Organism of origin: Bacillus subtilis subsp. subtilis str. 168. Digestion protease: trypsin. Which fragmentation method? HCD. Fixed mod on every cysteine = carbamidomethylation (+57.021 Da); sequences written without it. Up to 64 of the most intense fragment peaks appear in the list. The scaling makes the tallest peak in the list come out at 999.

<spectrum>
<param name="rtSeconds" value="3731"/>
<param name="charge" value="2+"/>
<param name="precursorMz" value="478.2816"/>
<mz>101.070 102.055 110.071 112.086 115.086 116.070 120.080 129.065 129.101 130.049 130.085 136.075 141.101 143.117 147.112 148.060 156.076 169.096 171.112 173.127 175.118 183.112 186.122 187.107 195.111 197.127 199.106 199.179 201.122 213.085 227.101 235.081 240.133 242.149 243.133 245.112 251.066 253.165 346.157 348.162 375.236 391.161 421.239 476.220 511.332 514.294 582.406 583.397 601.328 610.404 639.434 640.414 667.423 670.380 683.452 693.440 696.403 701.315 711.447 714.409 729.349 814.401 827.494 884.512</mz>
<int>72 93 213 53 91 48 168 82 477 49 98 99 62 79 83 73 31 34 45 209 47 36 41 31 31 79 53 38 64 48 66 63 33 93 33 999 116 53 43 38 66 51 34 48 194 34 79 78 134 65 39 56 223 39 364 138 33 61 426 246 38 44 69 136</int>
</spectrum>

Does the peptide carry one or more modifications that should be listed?
No.

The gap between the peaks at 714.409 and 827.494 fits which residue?
The gap is 113.085, which matches leucine or isoleucine (L/I), residue mass 113.084.

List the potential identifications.
- AGLIRVTPE 0.99

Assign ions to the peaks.
y2: 245.112
b7: 711.447
a7: 683.452
y6: 714.409
VT-CO internal: 173.127
b5: 511.332
b7-H2O: 693.440
y8: 884.512
y5: 601.328
b3: 242.149
imm E: 102.055
b2: 129.065
GL-CO internal: 143.117
a6: 582.406
y1: 148.060
a2: 101.070
y7: 827.494
y2-H2O: 227.101
b6: 610.404
VT internal: 201.122
imm R-NH3: 112.086
TP internal: 199.106
y1-H2O: 130.049
GL internal: 171.112
y3: 346.157
VT-H2O internal: 183.112
y6-H2O: 696.403

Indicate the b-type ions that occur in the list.
b2, b3, b5, b6 and b7.

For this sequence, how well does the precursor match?
The deviation from the calculated m/z of 478.2822 is -1.2 ppm.